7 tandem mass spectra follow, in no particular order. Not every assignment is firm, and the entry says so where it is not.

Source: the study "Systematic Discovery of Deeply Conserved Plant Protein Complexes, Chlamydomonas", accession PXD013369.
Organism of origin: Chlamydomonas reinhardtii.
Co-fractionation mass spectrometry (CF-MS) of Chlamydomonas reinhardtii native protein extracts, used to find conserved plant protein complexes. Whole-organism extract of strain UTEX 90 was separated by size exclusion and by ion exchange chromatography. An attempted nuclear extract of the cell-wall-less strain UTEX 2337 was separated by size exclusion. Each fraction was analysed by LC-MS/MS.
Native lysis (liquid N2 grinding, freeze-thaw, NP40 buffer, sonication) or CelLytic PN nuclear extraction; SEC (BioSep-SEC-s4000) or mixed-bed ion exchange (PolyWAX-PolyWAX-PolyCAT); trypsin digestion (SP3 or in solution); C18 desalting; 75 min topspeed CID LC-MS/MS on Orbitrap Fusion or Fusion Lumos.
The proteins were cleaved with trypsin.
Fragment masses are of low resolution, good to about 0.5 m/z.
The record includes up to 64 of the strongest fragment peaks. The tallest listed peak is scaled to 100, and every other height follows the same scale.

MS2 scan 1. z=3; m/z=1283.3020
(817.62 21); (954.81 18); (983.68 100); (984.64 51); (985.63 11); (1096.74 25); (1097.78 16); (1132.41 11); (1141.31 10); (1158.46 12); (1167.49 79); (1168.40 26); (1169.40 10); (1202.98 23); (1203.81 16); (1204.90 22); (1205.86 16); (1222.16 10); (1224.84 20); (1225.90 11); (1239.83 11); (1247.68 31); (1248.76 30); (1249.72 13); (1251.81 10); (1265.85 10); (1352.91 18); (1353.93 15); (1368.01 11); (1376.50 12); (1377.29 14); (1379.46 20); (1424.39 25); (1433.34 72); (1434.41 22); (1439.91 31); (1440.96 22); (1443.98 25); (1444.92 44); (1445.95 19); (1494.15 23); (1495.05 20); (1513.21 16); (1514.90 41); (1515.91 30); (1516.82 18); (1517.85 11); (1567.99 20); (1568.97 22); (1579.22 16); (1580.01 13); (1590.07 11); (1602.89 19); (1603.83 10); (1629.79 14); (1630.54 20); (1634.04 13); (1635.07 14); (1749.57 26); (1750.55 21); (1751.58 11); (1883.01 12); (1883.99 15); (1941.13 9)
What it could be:
1. GEC[Carbamidomethyl]GWTGLVMRPVAPEAAGPQ[Deamidated]DGASAGGALPELEVAVAR, likely, 75%
Interpreted peaks:
- 983.68: y9+
- 984.64: y9+ M+1
- 1096.74: y10+
- 1097.78: y10+ M+1
- 1141.31: b22++
- 1167.49: y25++
- 1224.84: y12+
- 1225.90: y12+ M+1
- 1239.83: b25-H2O++
- 1247.68: b11+
- 1352.91: y14+
- 1353.93: y14+ M+1
- 1379.46: y29++
- 1424.39: b30-H2O++
- 1433.34: b30++
- 1439.91: y15+
- 1440.96: y15+ M+1
- 1444.92: y30++
- 1514.90: b14+
- 1515.91: b14+ M+1
- 1567.99: y17+
- 1568.97: y17+ M+1
- 1602.89: b33++
- 1883.01: b18+
- 1883.99: b18+ M+1

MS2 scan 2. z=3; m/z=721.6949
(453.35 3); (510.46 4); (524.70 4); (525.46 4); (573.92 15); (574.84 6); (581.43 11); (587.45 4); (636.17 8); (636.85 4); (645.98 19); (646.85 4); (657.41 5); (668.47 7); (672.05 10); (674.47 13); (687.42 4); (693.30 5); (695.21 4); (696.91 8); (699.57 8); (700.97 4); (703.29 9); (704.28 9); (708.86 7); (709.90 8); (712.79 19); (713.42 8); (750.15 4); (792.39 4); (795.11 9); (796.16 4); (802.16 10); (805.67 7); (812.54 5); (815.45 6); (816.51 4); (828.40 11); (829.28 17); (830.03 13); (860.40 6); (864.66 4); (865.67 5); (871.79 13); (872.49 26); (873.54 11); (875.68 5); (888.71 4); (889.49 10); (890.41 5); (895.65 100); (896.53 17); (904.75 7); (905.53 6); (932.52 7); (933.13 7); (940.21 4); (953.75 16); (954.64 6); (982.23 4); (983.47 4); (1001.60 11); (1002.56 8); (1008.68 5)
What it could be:
1. AANPGKHDADALEGFDVVAHK with an M+1 precursor, near certain, 99%
Cleavages seen: 5 of 20 | Protein: VLRF1 domain-containing protein (CHLRE_07g325715v5, A0A2K3DJD0) | Position in protein: 253-273
Interpreted peaks:
- 581.43: b12++
- 636.17: y18+++
- 645.98: b13++
- 668.47: y6+
- 674.47: b14++
- 815.45: y7+
- 816.51: y7+ M+1
- 872.49: y8+
- 873.54: y8+ M+1
- 895.65: b18-H2O++
- 953.75: y18++
- 1001.60: y9+
- 1002.56: y9+ M+1

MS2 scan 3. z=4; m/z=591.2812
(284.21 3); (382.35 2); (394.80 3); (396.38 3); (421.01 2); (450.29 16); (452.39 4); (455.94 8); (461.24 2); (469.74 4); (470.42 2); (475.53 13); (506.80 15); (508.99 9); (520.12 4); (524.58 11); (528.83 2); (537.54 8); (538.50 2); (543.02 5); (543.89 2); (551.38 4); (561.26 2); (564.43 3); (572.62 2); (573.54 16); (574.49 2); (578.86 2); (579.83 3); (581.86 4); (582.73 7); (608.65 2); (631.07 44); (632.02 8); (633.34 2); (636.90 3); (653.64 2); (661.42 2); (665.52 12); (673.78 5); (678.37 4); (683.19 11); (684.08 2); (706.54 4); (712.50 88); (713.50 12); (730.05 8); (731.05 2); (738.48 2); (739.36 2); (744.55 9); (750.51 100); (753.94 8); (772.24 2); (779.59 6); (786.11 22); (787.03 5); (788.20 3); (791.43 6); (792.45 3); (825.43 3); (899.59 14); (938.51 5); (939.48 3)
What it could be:
1. INDRYEFYDELDLDREAGK with an M+1 precursor, near certain, 99%
Cleavages seen: 7 of 18 | Protein: ubiquitinyl hydrolase 1 (CHLRE_07g336200v5, A0A2K3DKA3) | Position in protein: 396-414
Interpreted peaks:
- 475.53: y12+++
- 508.99: y9++
- 524.58: y13+++
- 573.54: y10++
- 631.07: y11++
- 712.50: y12++
- 730.05: b11++
- 750.51: y18+++
- 786.11: y13++
- 791.43: b6+
- 792.45: b6+ M+1
- 938.51: b7+
- 939.48: b7+ M+1

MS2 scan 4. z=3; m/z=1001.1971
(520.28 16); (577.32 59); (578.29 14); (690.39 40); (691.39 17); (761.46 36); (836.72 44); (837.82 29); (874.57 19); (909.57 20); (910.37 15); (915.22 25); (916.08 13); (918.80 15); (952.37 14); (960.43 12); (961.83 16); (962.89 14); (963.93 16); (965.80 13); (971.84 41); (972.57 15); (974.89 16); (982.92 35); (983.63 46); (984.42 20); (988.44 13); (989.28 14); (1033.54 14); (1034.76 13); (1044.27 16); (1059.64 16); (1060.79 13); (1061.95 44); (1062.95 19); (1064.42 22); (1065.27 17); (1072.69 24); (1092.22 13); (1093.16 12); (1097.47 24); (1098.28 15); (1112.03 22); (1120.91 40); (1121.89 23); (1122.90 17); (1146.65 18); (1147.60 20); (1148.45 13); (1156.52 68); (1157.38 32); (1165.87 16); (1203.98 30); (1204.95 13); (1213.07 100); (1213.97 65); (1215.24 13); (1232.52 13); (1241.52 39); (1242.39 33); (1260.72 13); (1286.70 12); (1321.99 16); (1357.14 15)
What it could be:
1. EMFGLRVPIISVVIGEGGSGGALAIGC[Carbamidomethyl]ANR with an M+1 precursor, very likely, 90%
Cleavages seen: 8 of 29 | Protein: acetyl-CoA carboxytransferase (CHLRE_12g519100v5, A8J646) | Position in protein: 251-280
Interpreted peaks:
- 520.28: y4+
- 577.32: y5+
- 690.39: y6+
- 691.39: y6+ M+1
- 761.46: y7+
- 874.57: y8+
- 971.84: b19++
- 1059.64: y11+
- 1060.79: y11+ M+1
- 1064.42: b22++
- 1120.91: b23++
- 1146.65: y12+
- 1156.52: b24++
- 1213.07: b25++
- 1241.52: b26++
- 1260.72: y14+

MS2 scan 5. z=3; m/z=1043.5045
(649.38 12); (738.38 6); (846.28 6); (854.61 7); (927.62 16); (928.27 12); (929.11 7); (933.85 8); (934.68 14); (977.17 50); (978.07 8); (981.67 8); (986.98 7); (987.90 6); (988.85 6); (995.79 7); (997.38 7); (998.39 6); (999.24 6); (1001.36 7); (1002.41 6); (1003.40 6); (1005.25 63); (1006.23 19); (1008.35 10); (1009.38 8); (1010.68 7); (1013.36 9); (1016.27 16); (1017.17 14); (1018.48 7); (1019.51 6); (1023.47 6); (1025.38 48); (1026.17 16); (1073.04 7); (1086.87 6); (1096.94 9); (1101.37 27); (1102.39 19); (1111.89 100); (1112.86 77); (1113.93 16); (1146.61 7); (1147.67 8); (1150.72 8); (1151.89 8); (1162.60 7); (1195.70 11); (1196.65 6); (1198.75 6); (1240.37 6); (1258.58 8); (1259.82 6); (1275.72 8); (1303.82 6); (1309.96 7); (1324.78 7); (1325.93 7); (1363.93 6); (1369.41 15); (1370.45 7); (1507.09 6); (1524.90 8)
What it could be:
1. RMDFVPEESAINTLSIEVDKDTMDMLK with an M+1 precursor, toss-up, 60%
2. RMDFVPEESAIN[Deamidated]TLSIEVDKDTMDMLK, long shot, 25%
Protein: Uncharacterized protein (CHLRE_12g498250v5, A8JGK1) | Position in protein: 81-107
Interpreted peaks for the first candidate:
- 649.38: b5+
- 738.38: y6+
- 981.67: y8+
- 1162.60: b10+
- 1195.70: y10+
- 1196.65: y10+ M+1
- 1240.37: y22++
- 1275.72: b11+
- 1324.78: y11+
- 1325.93: y11+ M+1
- 1369.41: b24++
- 1524.90: y13+

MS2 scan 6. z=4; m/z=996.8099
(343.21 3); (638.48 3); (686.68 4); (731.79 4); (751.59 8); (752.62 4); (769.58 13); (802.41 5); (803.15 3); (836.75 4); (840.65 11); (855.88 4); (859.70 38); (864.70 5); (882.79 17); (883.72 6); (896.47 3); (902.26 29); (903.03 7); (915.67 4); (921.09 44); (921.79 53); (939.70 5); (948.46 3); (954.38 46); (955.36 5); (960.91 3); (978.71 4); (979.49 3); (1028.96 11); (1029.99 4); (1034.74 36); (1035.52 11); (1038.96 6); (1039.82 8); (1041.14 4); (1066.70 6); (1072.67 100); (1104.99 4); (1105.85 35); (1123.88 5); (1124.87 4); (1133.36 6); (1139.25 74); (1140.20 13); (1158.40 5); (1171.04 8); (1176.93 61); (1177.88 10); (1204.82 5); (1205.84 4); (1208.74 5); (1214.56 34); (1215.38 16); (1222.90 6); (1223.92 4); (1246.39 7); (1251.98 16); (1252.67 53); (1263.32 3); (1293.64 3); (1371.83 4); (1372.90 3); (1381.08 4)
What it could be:
1. TQLLLTVLQLVGQGNVLDRPNPGIAPVHVSYDNTLVK with an M+2 precursor, very likely, 85%
2. TQLLLTVLQLVGQGN[Deamidated]VLDRPNPGIAPVHVSYDNTLVK with an M+1 precursor, long shot, 5%
Cleavages seen: 8 of 36 | Protein: Flagellar associated protein (CHLRE_12g487700v5, A0A2K3D2B3) | Position in protein: 303-339
Interpreted peaks for the first candidate:
- 343.21: b3+
- 769.58: b7+
- 882.79: b8+
- 883.72: b8+ M+1
- 902.26: y25+++
- 921.09: y26+++
- 1123.88: b10+
- 1124.87: b10+ M+1
- 1204.82: b11-H2O+
- 1214.56: b23++
- 1222.90: b11+
- 1223.92: b11+ M+1
- 1251.98: y35+++

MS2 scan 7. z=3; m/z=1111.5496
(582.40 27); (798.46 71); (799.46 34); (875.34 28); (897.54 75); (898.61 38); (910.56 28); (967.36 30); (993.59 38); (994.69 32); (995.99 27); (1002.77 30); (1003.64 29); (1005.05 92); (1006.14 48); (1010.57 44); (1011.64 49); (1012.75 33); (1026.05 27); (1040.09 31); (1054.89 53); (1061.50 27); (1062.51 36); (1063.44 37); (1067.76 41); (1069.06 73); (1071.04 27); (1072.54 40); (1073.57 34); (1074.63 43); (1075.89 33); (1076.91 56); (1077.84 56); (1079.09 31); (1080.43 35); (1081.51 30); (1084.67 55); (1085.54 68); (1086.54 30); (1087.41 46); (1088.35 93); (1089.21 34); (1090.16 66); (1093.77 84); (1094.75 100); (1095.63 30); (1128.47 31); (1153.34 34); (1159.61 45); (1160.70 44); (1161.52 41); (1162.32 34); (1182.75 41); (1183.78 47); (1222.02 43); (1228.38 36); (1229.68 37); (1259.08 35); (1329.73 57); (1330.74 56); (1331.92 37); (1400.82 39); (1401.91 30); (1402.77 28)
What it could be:
1. RAMIESGEGLDWAMAEALAFATLVSEGNHVR with an M+1 precursor, very likely, 90%
Cleavages seen: 9 of 30 | Protein: 2-oxoglutarate dehydrogenase, mitochondrial (CHLRE_12g537200v5, A0A2K3D581) | Position in protein: 635-665
Interpreted peaks:
- 582.40: y5+
- 798.46: y7+
- 799.46: y7+ M+1
- 897.54: y8+
- 898.61: y8+ M+1
- 1010.57: y9+
- 1075.89: b20++
- 1087.41: y20++
- 1159.61: b11+
- 1182.75: y11+
- 1229.68: y23++
- 1329.73: y12+
- 1330.74: y12+ M+1
- 1400.82: y13+
- 1401.91: y13+ M+1